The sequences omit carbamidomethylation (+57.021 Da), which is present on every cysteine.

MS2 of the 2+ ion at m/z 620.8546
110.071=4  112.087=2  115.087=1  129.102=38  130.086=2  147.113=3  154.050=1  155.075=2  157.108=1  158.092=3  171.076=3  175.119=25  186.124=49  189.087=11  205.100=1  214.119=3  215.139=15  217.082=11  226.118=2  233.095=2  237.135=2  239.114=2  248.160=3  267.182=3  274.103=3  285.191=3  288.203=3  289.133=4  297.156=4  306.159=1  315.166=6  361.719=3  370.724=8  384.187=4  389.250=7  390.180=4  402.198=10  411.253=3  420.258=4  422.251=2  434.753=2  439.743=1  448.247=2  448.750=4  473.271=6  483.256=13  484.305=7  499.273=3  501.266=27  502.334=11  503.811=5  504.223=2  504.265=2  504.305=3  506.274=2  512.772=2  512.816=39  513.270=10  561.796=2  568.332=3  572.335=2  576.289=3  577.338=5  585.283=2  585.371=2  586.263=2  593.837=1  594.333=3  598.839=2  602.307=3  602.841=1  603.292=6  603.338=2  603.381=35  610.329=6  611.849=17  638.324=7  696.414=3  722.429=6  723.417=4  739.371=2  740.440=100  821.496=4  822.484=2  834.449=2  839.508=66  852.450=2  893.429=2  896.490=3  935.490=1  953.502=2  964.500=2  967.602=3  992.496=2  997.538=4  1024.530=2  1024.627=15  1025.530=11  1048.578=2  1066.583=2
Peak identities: 175.119 -> y1, 288.203 -> y2, 389.250 -> y3, 502.334 -> y4, 603.381 -> y5, 740.440 -> y6, 370.724 -> y6^2+, 839.508 -> y7, 420.258 -> y7^2+, 967.602 -> y8, 484.305 -> y8^2+, 1024.627 -> y9, 512.816 -> y9^2+, 577.338 -> y10^2+, 217.082 -> b2, 274.103 -> b3, 402.198 -> b4, 501.266 -> b5, 638.324 -> b6, 739.371 -> b7, 852.450 -> b8, 953.502 -> b9, 1066.583 -> b10, 157.108 -> y1-H2O, 158.092 -> y1-NH3, 585.371 -> y5-H2O, 722.429 -> y6-H2O, 723.417 -> y6-NH3, 361.719 -> y6-H2O^2+, 821.496 -> y7-H2O, 822.484 -> y7-NH3, 411.253 -> y7-H2O^2+, 503.811 -> y9-H2O^2+, 504.305 -> y9-NH3^2+, 568.332 -> y10-H2O^2+, 384.187 -> b4-H2O, 483.256 -> b5-H2O, 834.449 -> b8-H2O, 935.490 -> b9-H2O, 1048.578 -> b10-H2O, 189.087 -> a2, 473.271 -> a5, 610.329 -> a6, 611.849 -> precursor-H2O^2+, 186.124 -> int GK, 215.139 -> int TL, 237.135 -> int VH, 239.114 -> int HT, 285.191 -> int GKV, 297.156 -> int EGK-H2O, 315.166 -> int EGK, 422.251 -> int GKVH, 110.071 -> imm(H), 112.087 -> imm(R-NH3)
Plausible peptides:
1) SEGKVHTLTLR (confident)
PTMs: none | Molecular formula: C53H93N17O17 | Monoisotopic mass: 1239.6935 Da | Precursor mass error: +0.9 ppm | Explained intensity: 79% | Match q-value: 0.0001 | Protein's organism: Homo sapiens | Measured neutral mass: 1239.695 Da

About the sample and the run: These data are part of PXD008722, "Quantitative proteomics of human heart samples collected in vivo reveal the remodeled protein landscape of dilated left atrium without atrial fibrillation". Organism: Homo sapiens. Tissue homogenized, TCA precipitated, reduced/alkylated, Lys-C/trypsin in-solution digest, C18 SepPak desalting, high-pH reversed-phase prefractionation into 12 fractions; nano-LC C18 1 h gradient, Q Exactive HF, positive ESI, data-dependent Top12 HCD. Sample conditions: material: right atrium biopsy; clinical group: mitral valve regurgitation; fraction: 10. The proteins had been digested by trypsin. Fragmentation method: HCD.